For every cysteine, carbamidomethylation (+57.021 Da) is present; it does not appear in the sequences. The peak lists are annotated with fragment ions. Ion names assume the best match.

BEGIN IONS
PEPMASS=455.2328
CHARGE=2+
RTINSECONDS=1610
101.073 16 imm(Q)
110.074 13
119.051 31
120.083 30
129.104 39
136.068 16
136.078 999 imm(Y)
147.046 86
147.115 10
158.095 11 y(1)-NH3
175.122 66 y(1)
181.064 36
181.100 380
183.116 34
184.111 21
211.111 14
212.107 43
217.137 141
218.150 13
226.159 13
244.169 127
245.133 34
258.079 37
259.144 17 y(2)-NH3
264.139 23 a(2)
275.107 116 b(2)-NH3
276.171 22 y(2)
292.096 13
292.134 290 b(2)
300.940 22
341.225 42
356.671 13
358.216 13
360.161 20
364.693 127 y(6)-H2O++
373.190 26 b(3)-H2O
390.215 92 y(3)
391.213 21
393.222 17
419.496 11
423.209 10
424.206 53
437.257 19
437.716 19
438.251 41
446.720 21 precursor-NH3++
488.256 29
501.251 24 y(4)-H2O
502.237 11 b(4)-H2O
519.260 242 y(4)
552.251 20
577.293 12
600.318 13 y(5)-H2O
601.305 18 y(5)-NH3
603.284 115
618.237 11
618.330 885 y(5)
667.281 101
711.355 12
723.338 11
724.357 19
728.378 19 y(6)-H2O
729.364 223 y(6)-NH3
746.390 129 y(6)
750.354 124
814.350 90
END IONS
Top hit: YQVENTR
Confidence in the match: 99%
Modifications: none; Calculated mass: 908.4352 Da; Precursor mass error: +17.4 ppm; Neutral mass: 908.451 Da; Peptide ends: one end was not made by the enzyme

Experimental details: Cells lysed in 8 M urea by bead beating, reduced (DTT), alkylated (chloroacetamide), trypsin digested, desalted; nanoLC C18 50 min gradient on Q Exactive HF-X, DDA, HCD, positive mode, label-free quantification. Sample details: material: bacterial cells; medium: meat simulation medium; time: exponential growth phase. For digestion, trypsin was used. Note that the data were acquired on Q Exactive HF-X with HCD fragmentation.